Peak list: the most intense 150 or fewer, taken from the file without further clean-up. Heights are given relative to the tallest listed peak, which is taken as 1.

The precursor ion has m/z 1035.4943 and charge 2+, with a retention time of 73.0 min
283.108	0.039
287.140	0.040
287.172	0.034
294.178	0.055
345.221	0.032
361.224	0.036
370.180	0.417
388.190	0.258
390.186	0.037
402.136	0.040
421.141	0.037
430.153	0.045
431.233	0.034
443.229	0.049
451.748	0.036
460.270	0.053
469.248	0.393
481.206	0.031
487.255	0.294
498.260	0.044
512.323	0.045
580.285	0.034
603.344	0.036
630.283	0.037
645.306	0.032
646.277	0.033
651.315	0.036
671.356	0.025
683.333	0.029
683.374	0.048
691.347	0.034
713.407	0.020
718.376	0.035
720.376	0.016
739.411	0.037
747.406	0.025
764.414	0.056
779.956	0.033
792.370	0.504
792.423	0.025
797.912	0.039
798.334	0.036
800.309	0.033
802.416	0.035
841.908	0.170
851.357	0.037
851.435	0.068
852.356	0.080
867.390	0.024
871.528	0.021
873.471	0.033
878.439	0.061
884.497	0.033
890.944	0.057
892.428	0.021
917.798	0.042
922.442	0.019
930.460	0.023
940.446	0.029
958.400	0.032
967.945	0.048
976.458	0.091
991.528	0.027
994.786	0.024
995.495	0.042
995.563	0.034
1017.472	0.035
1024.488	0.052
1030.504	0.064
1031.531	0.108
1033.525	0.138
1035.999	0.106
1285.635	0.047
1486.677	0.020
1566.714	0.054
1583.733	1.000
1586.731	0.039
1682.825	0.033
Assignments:
y15	1583.733
y15++	792.370
b3-H2O	370.180
b4-H2O	469.248
b4	487.255
b3	388.190
y16++	841.908
y7	851.435
y6	764.414
y2	294.178
y15-NH3	1566.714
y9++	498.260
y9	995.495
b2	287.140
y16	1682.825
b6	671.356
y17++	892.428
y14	1486.677
Likeliest peptide: [Acetyl]-LMTVPSDSTTGSSGNWLFK
Probability correct: 90%
Formula: C91H140N22O31S | Monoisotopic mass: 2068.9776 Da | Error: -1.7 ppm | Backbone bonds with an ion: 9 of 18 | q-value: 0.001 | Source protein: 26S proteasome non-ATPase regulatory subunit 2 homolog A (RPN1A, Q9SIV2) | Protein's organism: Arabidopsis thaliana | Residues the ladder does not order: L1-M2, D7-T10, G11-S12, G14-L17, F18-K19

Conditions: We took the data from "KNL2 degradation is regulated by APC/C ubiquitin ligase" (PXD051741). The sample originates from Arabidopsis thaliana. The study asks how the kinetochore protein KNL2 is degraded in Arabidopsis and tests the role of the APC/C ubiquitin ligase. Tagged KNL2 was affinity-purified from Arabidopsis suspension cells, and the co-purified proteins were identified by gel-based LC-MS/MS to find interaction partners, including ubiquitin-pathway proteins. Conditions of this sample: extract: IgG bead affinity purification, in-gel tryptic digest. The digesting enzyme was trypsin. Acquisition was done on maXis.